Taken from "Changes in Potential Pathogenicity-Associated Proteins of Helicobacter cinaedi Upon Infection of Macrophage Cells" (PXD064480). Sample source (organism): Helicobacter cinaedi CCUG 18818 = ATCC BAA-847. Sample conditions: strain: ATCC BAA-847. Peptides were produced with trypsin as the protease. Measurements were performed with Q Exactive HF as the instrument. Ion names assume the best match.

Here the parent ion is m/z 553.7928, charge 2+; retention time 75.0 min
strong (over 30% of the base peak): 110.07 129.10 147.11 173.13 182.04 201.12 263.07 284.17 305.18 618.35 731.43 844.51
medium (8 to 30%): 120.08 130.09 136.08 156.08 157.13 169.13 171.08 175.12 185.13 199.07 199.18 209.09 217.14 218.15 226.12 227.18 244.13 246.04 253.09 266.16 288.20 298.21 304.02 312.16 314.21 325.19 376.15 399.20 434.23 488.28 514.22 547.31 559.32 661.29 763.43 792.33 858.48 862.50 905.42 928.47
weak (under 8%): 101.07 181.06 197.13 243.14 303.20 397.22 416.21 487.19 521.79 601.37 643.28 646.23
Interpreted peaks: y1 +K = 147.11, y2 +A = 218.15, y3 +S = 305.18, y4 +E = 434.23, y5 +L = 547.31, y6 +A = 618.35, y7 +L = 731.43, y8 +I = 844.51, b2 +DM(+15.99) = 263.07, b3 +I = 376.15, y1-H2O = 129.10, y1-NH3 = 130.09, y2-NH3 = 201.12, y4-H2O = 416.21, b2-CH4SO = 199.07, b3-CH4SO = 312.16, p-CH4SO(2+) = 521.79, ILA internal = 298.21
Peptide matches:
1. DM(+15.99)ILALESAK | almost certain, 99%
Molecular formula: C47H83N11O17S | Calculated mass: 1105.5689 Da | Error: +1.9 ppm | Intensity explained: 44% | Bonds covered: 8 of 9